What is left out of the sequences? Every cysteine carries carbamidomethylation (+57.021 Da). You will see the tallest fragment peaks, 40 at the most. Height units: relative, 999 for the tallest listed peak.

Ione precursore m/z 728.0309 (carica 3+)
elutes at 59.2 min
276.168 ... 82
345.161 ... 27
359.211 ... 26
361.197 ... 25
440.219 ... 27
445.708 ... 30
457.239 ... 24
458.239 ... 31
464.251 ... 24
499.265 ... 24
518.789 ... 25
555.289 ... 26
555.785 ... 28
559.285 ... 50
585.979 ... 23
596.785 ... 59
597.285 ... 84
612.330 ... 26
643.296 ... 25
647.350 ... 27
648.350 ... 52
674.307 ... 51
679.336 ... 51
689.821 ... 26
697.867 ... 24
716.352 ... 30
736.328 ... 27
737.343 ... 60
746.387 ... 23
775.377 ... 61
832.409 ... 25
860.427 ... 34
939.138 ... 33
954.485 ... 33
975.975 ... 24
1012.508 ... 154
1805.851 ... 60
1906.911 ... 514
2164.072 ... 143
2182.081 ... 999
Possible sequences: {"FKTSGLGIADPIATNDTPEGR and a sodium ion in place of a proton (+21.982 Da), position not fixed by the fragments": 0.90}
From protein: Outer membrane protein OmpA (SAMN05444388_103241, A0A1M5KWV7); Protein positions: 185-205; Species: Flavobacterium johnsoniae
Ions assigned: 458.239 -> y4 | 559.285 -> y5 | 674.307 -> y6 | 689.821 -> y13++ | 1805.851 -> y18 | 1906.911 -> y19 | 276.168 -> b2 | 464.251 -> b4 | 1012.508 -> b10 | 555.289 -> b11++ | 647.350 -> b13++ | 697.867 -> b14++ | 975.975 -> b19++ | 440.219 -> y4-H2O | 737.343 -> y14-H2O++ | 359.211 -> b3-H2O | 746.387 -> b15-NH3++ | 2182.081 -> precursor | 555.785 -> b11++ isotope

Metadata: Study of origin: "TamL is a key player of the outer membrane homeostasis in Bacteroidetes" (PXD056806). The sample comes from Flavobacterium johnsoniae. Conditions of this sample: medium: CYE medium. Digestion: trypsin. These spectra were measured on timsTOF Pro.